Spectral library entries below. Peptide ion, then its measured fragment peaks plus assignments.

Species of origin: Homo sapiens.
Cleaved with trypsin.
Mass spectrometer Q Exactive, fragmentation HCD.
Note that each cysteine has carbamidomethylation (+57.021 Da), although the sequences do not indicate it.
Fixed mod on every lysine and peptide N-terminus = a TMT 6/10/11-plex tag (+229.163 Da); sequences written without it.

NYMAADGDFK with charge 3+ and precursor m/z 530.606
- <peak mz="120.081" i="32"/> "imm. F"
- <peak mz="136.076" i="6"/> "imm. Y"
- <peak mz="141.066" i="3"/>
- <peak mz="143.082" i="5"/> "int(AA)"
- <peak mz="145.061" i="4"/> "int(DG-CO)"
- <peak mz="173.056" i="9"/> "int(DG)"
- <peak mz="173.150" i="3"/>
- <peak mz="175.119" i="5"/>
- <peak mz="176.160" i="4"/>
- <peak mz="187.071" i="6"/> "int(AD)"
- <peak mz="187.144" i="5"/>
- <peak mz="188.160" i="2"/>
- <peak mz="198.088" i="6"/>
- <peak mz="230.170" i="54"/> "cleaved tag"
- <peak mz="235.107" i="5"/>
- <peak mz="244.093" i="3"/> "int(ADG)"
- <peak mz="248.180" i="14"/>
- <peak mz="258.108" i="3"/> "int(AAD)"
- <peak mz="269.124" i="3"/>
- <peak mz="279.184" i="4"/>
- <peak mz="288.083" i="6"/> "int(DGD)"
- <peak mz="313.244" i="3"/>
- <peak mz="316.219" i="6"/> "a1"
- <peak mz="319.662" i="3"/>
- <peak mz="331.254" i="2"/>
- <peak mz="343.254" i="5"/>
- <peak mz="344.213" i="39"/> "b1"
- <peak mz="359.249" i="3"/> "y1-NH3"
- <peak mz="375.273" i="4"/>
- <peak mz="376.276" i="100"/> "y1"
- <peak mz="447.313" i="14"/>
- <peak mz="472.296" i="3"/>
- <peak mz="479.282" i="32"/> "a2"
- <peak mz="489.359" i="2"/>
- <peak mz="506.272" i="5"/>
- <peak mz="507.277" i="94"/> "b2"
- <peak mz="522.342" i="3"/>
- <peak mz="523.344" i="61"/> "y2"
- <peak mz="558.345" i="6"/>
- <peak mz="575.372" i="8"/>
- <peak mz="610.321" i="16"/> "a3"
- <peak mz="637.313" i="4"/>
- <peak mz="638.318" i="73"/> "b3"
- <peak mz="638.371" i="10"/> "y3"
- <peak mz="658.361" i="3"/>
- <peak mz="677.381" i="3"/> "y4-H2O"
- <peak mz="681.357" i="6"/> "a4"
- <peak mz="688.454" i="3"/>
- <peak mz="695.392" i="15"/> "y4"
- <peak mz="709.354" i="46"/> "b4"
- <peak mz="715.382" i="7"/>
- <peak mz="774.419" i="4"/>
- <peak mz="780.392" i="8"/> "b5"
- <peak mz="784.403" i="9"/>
- <peak mz="792.410" i="3"/> "y5-H2O"
- <peak mz="802.415" i="14"/>
- <peak mz="810.417" i="9"/> "y5"
- <peak mz="863.443" i="2"/> "y6-H2O"
- <peak mz="873.492" i="2"/>
- <peak mz="883.475" i="3"/>
- <peak mz="895.419" i="4"/> "b6"
- <peak mz="901.485" i="3"/>
- <peak mz="1049.456" i="3"/> "b8-H2O"
- <peak mz="1067.473" i="4"/> "b8"
Assignment confidence: very high, 99%

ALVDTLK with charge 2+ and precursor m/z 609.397
- <peak mz="134.891" i="2"/>
- <peak mz="136.076" i="3"/>
- <peak mz="153.988" i="1"/>
- <peak mz="157.125" i="2"/>
- <peak mz="161.454" i="2"/>
- <peak mz="173.150" i="9"/>
- <peak mz="175.005" i="1"/>
- <peak mz="176.160" i="4"/>
- <peak mz="185.165" i="2"/>
- <peak mz="186.153" i="9"/>
- <peak mz="188.160" i="4"/>
- <peak mz="204.335" i="2"/>
- <peak mz="229.167" i="2"/>
- <peak mz="230.066" i="2"/>
- <peak mz="230.170" i="100"/> "cleaved tag"
- <peak mz="248.180" i="5"/>
- <peak mz="255.106" i="2"/>
- <peak mz="273.212" i="28"/> "a1"
- <peak mz="301.208" i="73"/> "b1"
- <peak mz="337.581" i="2"/>
- <peak mz="351.720" i="5"/>
- <peak mz="364.728" i="5"/>
- <peak mz="372.700" i="2"/>
- <peak mz="376.276" i="71"/> "y1"
- <peak mz="377.717" i="4"/>
- <peak mz="386.296" i="16"/> "a2"
- <peak mz="400.721" i="12"/>
- <peak mz="403.658" i="2"/>
- <peak mz="414.291" i="56"/> "b2"
- <peak mz="419.126" i="2"/>
- <peak mz="436.258" i="25"/>
- <peak mz="450.757" i="3"/>
- <peak mz="477.067" i="2"/>
- <peak mz="485.366" i="5"/> "a3"
- <peak mz="489.359" i="29"/> "y2"
- <peak mz="494.833" i="3"/>
- <peak mz="513.360" i="30"/> "b3"
- <peak mz="530.386" i="3"/>
- <peak mz="560.396" i="4"/>
- <peak mz="587.384" i="4"/>
- <peak mz="590.407" i="61"/> "y3"
- <peak mz="628.387" i="83"/> "b4"
- <peak mz="685.406" i="3"/>
- <peak mz="701.439" i="4"/> "a5"
- <peak mz="705.434" i="36"/> "y4"
- <peak mz="711.426" i="5"/> "b5-H2O"
- <peak mz="723.464" i="4"/>
- <peak mz="729.434" i="23"/> "b5"
- <peak mz="800.438" i="4"/>
- <peak mz="804.503" i="30"/> "y5"
- <peak mz="814.525" i="3"/> "a6"
- <peak mz="824.515" i="4"/> "b6-H2O"
- <peak mz="842.520" i="15"/> "b6"
- <peak mz="860.529" i="5"/>
- <peak mz="917.586" i="26"/> "y6"
- <peak mz="988.622" i="18"/>
- <peak mz="1042.645" i="5"/>
- <peak mz="1045.652" i="4"/>
- <peak mz="1059.662" i="33"/>
- <peak mz="1060.661" i="48"/>
- <peak mz="1062.668" i="34"/>
- <peak mz="1063.670" i="40"/>
- <peak mz="1200.634" i="3"/>
Assignment confidence: very high, 98%

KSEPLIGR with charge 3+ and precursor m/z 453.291
- <peak mz="120.081" i="3"/>
- <peak mz="158.092" i="23"/> "y1-NH3"
- <peak mz="159.113" i="11"/>
- <peak mz="172.108" i="3"/>
- <peak mz="173.150" i="3"/>
- <peak mz="175.119" i="52"/> "y1"
- <peak mz="175.156" i="4"/>
- <peak mz="183.149" i="10"/>
- <peak mz="186.153" i="3"/>
- <peak mz="211.144" i="12"/>
- <peak mz="215.114" i="9"/> "y2-NH3"
- <peak mz="230.170" i="56"/> "cleaved tag"
- <peak mz="232.140" i="3"/> "y2"
- <peak mz="247.197" i="4"/>
- <peak mz="248.180" i="29"/>
- <peak mz="280.220" i="19"/>
- <peak mz="294.217" i="4"/> "b1(2+)"
- <peak mz="315.260" i="4"/>
- <peak mz="323.736" i="13"/>
- <peak mz="328.198" i="4"/> "y3-NH3"
- <peak mz="337.734" i="12"/> "b2(2+)"
- <peak mz="343.254" i="4"/>
- <peak mz="345.224" i="14"/> "y3"
- <peak mz="376.275" i="18"/>
- <peak mz="388.257" i="44"/>
- <peak mz="393.755" i="11"/>
- <peak mz="402.255" i="65"/> "b3(2+)"
- <peak mz="415.767" i="6"/>
- <peak mz="447.286" i="5"/> "precursor-H2O(3+)"
- <peak mz="450.283" i="5"/>
- <peak mz="450.781" i="44"/> "b4(2+)"
- <peak mz="471.311" i="3"/>
- <peak mz="472.301" i="12"/>
- <peak mz="491.303" i="9"/>
- <peak mz="492.822" i="4"/>
- <peak mz="493.326" i="47"/>
- <peak mz="507.289" i="4"/>
- <peak mz="507.323" i="54"/> "b5(2+)"
- <peak mz="518.336" i="3"/>
- <peak mz="538.336" i="4"/> "y5-NH3"
- <peak mz="543.334" i="4"/>
- <peak mz="555.362" i="72"/> "y5"
- <peak mz="563.867" i="3"/> "b6(2+)"
- <peak mz="565.349" i="3"/>
- <peak mz="592.374" i="11"/> "b7(2+)"
- <peak mz="593.363" i="4"/>
- <peak mz="600.364" i="4"/>
- <peak mz="600.870" i="12"/>
- <peak mz="601.370" i="57"/>
- <peak mz="601.872" i="100"/>
- <peak mz="606.332" i="3"/>
- <peak mz="620.391" i="10"/>
- <peak mz="630.382" i="3"/>
- <peak mz="647.378" i="5"/>
- <peak mz="771.437" i="11"/> "y7"
- <peak mz="803.502" i="3"/> "b3"
- <peak mz="830.527" i="4"/>
- <peak mz="857.517" i="8"/>
- <peak mz="972.930" i="3"/>
- <peak mz="1027.595" i="5"/>
- <peak mz="1030.604" i="3"/>
- <peak mz="1045.608" i="19"/>
- <peak mz="1047.624" i="31"/>
- <peak mz="1050.896" i="3"/>
Assignment confidence: very high, 99%

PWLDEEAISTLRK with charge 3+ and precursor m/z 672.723
- <peak mz="120.081" i="8"/>
- <peak mz="136.076" i="7"/>
- <peak mz="175.119" i="7"/>
- <peak mz="186.153" i="6"/>
- <peak mz="188.160" i="8"/>
- <peak mz="197.129" i="6"/>
- <peak mz="229.119" i="9"/>
- <peak mz="230.171" i="100"/> "cleaved tag"
- <peak mz="242.150" i="12"/>
- <peak mz="243.134" i="16"/>
- <peak mz="248.181" i="41"/>
- <peak mz="284.140" i="6"/>
- <peak mz="343.254" i="5"/>
- <peak mz="364.237" i="20"/>
- <peak mz="376.276" i="29"/> "y1"
- <peak mz="407.754" i="5"/>
- <peak mz="428.741" i="6"/>
- <peak mz="485.310" i="9"/> "a2"
- <peak mz="498.805" i="9"/>
- <peak mz="507.812" i="15"/>
- <peak mz="509.336" i="8"/> "y7(2+)"
- <peak mz="513.304" i="12"/> "b2"
- <peak mz="515.348" i="7"/> "y2-NH3"
- <peak mz="529.332" i="8"/>
- <peak mz="543.334" i="21"/>
- <peak mz="551.843" i="15"/>
- <peak mz="587.326" i="20"/>
- <peak mz="593.361" i="8"/>
- <peak mz="607.360" i="15"/>
- <peak mz="614.372" i="12"/>
- <peak mz="616.368" i="5"/>
- <peak mz="626.388" i="10"/> "b3"
- <peak mz="628.437" i="5"/> "y3-NH3"
- <peak mz="638.378" i="16"/> "y9(2+)"
- <peak mz="664.395" i="8"/>
- <peak mz="666.719" i="6"/> "precursor-H2O(3+)"
- <peak mz="685.408" i="6"/>
- <peak mz="695.892" i="8"/> "y10(2+)"
- <peak mz="700.409" i="6"/>
- <peak mz="727.468" i="7"/>
- <peak mz="729.483" i="7"/> "y4-NH3"
- <peak mz="741.415" i="20"/> "b4"
- <peak mz="816.513" i="18"/> "y5-NH3"
- <peak mz="829.452" i="9"/>
- <peak mz="830.453" i="16"/>
- <peak mz="833.544" i="9"/> "y5"
- <peak mz="845.476" i="5"/> "y12(2+)"
- <peak mz="856.478" i="5"/>
- <peak mz="870.455" i="13"/> "b5"
- <peak mz="894.005" i="5"/>
- <peak mz="894.499" i="12"/>
- <peak mz="921.510" i="8"/>
- <peak mz="929.518" i="12"/>
- <peak mz="930.017" i="30"/>
- <peak mz="985.513" i="9"/>
- <peak mz="986.620" i="6"/>
- <peak mz="999.501" i="19"/> "b6"
- <peak mz="1014.618" i="6"/>
- <peak mz="1057.663" i="15"/>
- <peak mz="1070.536" i="15"/> "b7"
- <peak mz="1085.652" i="9"/>
- <peak mz="1390.771" i="11"/> "y10"
- <peak mz="1689.928" i="5"/> "y12"
- <peak mz="1701.899" i="6"/>
Assignment confidence: very high, 99%